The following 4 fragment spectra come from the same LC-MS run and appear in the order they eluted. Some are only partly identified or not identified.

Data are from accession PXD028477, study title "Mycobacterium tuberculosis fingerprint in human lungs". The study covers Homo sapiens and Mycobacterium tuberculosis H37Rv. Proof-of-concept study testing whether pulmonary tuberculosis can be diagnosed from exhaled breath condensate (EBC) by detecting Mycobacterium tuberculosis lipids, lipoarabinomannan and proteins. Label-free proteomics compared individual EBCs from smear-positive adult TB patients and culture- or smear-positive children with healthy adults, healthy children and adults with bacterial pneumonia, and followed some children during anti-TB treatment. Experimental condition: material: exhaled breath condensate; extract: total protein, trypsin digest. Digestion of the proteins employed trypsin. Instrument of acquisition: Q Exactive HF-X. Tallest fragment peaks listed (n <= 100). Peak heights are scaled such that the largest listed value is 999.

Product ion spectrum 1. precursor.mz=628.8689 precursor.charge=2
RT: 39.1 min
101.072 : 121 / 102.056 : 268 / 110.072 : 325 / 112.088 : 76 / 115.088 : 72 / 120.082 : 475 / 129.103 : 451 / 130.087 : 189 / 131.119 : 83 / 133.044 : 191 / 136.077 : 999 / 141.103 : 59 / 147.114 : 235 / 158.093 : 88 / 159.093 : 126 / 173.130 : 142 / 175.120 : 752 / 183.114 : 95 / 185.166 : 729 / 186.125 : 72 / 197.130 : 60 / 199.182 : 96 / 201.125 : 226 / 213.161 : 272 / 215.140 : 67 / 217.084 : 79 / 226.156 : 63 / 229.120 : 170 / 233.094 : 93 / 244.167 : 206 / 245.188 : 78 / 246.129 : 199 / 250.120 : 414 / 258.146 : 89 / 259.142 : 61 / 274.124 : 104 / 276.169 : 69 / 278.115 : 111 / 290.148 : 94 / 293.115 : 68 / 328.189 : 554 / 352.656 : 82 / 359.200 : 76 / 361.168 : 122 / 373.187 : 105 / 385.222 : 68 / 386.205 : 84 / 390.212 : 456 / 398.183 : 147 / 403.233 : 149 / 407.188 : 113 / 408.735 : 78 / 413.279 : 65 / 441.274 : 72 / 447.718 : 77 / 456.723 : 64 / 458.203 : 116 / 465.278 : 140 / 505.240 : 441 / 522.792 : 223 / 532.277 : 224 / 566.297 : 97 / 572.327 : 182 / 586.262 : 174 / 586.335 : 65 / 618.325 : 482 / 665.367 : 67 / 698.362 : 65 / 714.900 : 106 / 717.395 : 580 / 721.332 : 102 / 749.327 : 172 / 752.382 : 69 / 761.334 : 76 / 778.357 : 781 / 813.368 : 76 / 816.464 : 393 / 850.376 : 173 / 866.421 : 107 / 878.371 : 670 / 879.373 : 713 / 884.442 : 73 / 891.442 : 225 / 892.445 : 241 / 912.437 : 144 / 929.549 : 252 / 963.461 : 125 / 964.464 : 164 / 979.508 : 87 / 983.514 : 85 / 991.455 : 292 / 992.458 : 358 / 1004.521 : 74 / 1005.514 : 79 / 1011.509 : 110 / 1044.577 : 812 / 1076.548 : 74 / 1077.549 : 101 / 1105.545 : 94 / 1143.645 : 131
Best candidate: IVDLVK[Carbamidomethyl]ELDR, more likely than not
Explained peaks:
m/z 102.056: imm E
m/z 112.088: imm R-17
m/z 158.093: y1-17
m/z 175.120: y1
m/z 185.166: a2
m/z 213.161: b2
m/z 290.148: y2
m/z 328.189: b3
m/z 359.200: y5^2
m/z 385.222: y3-18
m/z 386.205: y3-17
m/z 403.233: y3
m/z 408.735: y6^2
m/z 413.279: a4
m/z 441.274: b4
m/z 465.278: y7^2
m/z 522.792: y8^2
m/z 532.277: y4
m/z 572.327: y9^2
m/z 717.395: y5
m/z 816.464: y6
m/z 929.549: y7
m/z 1044.577: y8
m/z 1143.645: y9

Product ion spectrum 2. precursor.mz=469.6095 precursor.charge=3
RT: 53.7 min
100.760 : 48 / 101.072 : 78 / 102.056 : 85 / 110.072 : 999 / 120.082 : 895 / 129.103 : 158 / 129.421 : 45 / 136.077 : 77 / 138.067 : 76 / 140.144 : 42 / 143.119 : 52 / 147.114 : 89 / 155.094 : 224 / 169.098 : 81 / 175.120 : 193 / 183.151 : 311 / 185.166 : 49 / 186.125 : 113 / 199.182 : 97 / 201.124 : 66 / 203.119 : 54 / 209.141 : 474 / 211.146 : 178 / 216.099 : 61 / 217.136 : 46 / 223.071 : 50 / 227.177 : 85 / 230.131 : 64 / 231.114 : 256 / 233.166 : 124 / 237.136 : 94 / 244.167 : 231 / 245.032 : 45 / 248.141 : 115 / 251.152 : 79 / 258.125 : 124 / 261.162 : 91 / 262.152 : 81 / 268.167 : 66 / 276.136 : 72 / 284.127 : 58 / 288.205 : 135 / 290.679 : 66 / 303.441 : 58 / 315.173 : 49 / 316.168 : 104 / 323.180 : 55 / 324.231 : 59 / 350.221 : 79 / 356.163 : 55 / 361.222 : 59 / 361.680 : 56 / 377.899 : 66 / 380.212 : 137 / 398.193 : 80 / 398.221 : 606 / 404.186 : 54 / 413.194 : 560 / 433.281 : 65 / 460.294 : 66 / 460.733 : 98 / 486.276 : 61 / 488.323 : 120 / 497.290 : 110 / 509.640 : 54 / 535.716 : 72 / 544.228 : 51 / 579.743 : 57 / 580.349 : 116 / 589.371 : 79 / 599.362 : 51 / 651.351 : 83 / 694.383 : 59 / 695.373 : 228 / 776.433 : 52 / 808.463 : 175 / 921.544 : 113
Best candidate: QFPILLDFK[Carbamidomethyl]TK, more likely than not
Explained peaks:
m/z 101.072: a1
m/z 120.082: imm F
m/z 129.103: y1-18
m/z 147.114: y1
m/z 248.141: a2
m/z 258.125: b2-18
m/z 276.136: b2
m/z 290.679: y4^2
m/z 324.231: internal-PIL
m/z 356.163: b3-17
m/z 377.899: y9^3
m/z 433.281: y3
m/z 486.276: b4
m/z 580.349: y4
m/z 599.362: b5
m/z 695.373: y5
m/z 808.463: y6
m/z 921.544: y7

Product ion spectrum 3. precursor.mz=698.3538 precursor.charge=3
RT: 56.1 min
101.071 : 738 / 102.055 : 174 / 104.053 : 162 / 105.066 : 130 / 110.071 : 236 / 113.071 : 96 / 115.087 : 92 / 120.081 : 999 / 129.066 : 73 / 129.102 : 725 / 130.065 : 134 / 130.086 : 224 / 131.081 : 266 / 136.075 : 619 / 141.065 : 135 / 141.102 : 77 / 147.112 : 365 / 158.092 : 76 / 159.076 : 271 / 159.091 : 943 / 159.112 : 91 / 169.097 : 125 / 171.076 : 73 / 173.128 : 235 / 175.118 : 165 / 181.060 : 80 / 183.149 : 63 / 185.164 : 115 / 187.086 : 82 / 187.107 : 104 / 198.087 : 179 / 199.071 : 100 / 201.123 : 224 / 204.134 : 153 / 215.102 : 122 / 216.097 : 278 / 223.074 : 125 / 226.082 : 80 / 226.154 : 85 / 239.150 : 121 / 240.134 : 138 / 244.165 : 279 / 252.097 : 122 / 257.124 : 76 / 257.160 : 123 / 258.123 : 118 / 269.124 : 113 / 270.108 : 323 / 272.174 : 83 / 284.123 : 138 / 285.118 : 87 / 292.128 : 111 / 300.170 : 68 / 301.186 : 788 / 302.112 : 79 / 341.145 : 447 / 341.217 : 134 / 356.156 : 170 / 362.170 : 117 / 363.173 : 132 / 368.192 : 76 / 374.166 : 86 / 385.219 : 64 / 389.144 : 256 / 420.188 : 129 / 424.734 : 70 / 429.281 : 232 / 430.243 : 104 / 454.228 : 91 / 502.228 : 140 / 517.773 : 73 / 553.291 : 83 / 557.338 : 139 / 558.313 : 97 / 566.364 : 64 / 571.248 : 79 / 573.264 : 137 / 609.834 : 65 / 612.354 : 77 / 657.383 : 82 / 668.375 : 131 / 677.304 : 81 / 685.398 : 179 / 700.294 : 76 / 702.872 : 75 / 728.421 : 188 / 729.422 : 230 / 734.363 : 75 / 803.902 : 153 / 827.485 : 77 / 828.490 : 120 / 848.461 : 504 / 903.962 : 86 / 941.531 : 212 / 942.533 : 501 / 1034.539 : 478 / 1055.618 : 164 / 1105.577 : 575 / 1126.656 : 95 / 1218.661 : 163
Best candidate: ASQSISS[Formyl]WLAWYQQKPGK, about even; else ASQSIS[Formyl]SWLAWYQQKPGK, about even
Source protein: Immunoglobulin kappa variable 1-5 (IGKV1-5, P01602) | Protein positions: 47-64 | Species: Homo sapiens
Explained peaks (top candidate):
m/z 101.071: imm Q
m/z 129.102: y1-18
m/z 130.086: y1-17
m/z 131.081: a2
m/z 136.075: imm Y
m/z 141.065: b2-18
m/z 147.112: y1
m/z 159.076: b2
m/z 159.091: imm W
m/z 187.107: y2-17
m/z 204.134: y2
m/z 269.124: b3-18
m/z 270.108: b3-17
m/z 301.186: y3
m/z 356.156: b4-18
m/z 374.166: b4
m/z 385.219: internal-QQK
m/z 389.144: internal-SS[Formyl]W
m/z 420.188: internal-YQQ
m/z 424.734: y7^2
m/z 429.281: y4
m/z 502.228: internal-ISS[Formyl]W
m/z 517.773: y8^2
m/z 553.291: y9^2
m/z 557.338: y5
m/z 609.834: y10^2
m/z 668.375: y6-17
m/z 685.398: y6
m/z 702.872: y11^2
m/z 803.902: y13^2
m/z 848.461: y7
m/z 903.962: y15^2
m/z 1034.539: y8
m/z 1105.577: y9
m/z 1218.661: y10

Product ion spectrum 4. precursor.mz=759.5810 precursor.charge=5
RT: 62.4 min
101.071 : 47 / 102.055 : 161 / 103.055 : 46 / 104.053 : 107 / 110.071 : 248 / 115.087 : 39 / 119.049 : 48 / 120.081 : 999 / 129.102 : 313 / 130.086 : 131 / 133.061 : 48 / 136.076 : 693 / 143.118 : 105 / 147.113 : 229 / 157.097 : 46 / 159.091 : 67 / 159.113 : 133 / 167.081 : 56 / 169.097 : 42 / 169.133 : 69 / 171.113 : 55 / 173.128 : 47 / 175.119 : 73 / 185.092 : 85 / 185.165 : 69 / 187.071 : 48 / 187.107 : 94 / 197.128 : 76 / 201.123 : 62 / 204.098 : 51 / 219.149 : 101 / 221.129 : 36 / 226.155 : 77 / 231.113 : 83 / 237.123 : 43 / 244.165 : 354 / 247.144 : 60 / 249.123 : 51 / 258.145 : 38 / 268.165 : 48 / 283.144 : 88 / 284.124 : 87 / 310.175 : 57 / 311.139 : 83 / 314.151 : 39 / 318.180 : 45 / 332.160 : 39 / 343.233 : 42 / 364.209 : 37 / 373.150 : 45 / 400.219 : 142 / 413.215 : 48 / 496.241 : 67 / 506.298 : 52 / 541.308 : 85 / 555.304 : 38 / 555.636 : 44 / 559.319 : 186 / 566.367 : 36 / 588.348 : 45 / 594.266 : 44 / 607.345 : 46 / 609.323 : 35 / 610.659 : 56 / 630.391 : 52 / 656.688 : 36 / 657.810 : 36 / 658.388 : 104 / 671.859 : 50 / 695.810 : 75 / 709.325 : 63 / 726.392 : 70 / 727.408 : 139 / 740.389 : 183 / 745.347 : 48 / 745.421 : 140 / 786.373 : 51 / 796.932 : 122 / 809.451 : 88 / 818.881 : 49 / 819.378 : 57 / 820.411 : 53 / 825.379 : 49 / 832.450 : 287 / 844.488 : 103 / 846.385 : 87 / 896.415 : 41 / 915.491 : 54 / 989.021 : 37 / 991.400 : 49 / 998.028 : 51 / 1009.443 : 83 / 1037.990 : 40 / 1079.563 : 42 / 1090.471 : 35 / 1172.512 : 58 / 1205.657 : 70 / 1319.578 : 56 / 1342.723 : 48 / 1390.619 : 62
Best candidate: RTLTSVSVFVDHHLAPSFYFVAFYYHGDHPVAN, almost certain
Modifications: none
Explained peaks:
m/z 110.071: imm H
m/z 120.081: imm F
m/z 133.061: y1
m/z 136.076: imm Y
m/z 143.118: internal-VA-28
m/z 157.097: internal-PS-28
m/z 159.113: internal-SV-28
m/z 167.081: internal-PS-18
m/z 169.097: internal-AP
m/z 169.133: internal-PV-28
m/z 171.113: internal-VA
m/z 185.092: internal-PS
m/z 187.071: y2-17
m/z 187.107: internal-SV
m/z 197.128: internal-PV
m/z 204.098: y2
m/z 219.149: internal-VF-28
m/z 247.144: internal-VF
m/z 268.165: internal-PVA
m/z 283.144: internal-FY-28
m/z 311.139: internal-FY
m/z 314.151: internal-PSF-18
m/z 318.180: internal-FVA
m/z 332.160: internal-PSF
m/z 364.209: b7-18^2
m/z 400.219: y4
m/z 541.308: b5-18
m/z 555.304: b15^3
m/z 555.636: b15^3 iso1
m/z 559.319: b5
m/z 630.391: a6
m/z 658.388: b6
m/z 671.859: b12^2
m/z 695.810: y12^2
m/z 709.325: y7
m/z 727.408: b7-18
m/z 740.389: b13^2
m/z 745.347: y13^2
m/z 745.421: b7
m/z 796.932: b14^2
m/z 818.881: y14^2
m/z 819.378: y14^2 iso1
m/z 832.450: b15^2
m/z 844.488: b8
m/z 846.385: y8
m/z 915.491: b17-18^2
m/z 989.021: b18-18^2
m/z 998.028: b18^2
m/z 1009.443: y9
m/z 1079.563: b19^2
m/z 1172.512: y10
m/z 1205.657: b11
m/z 1319.578: y11
m/z 1342.723: b12
m/z 1390.619: y12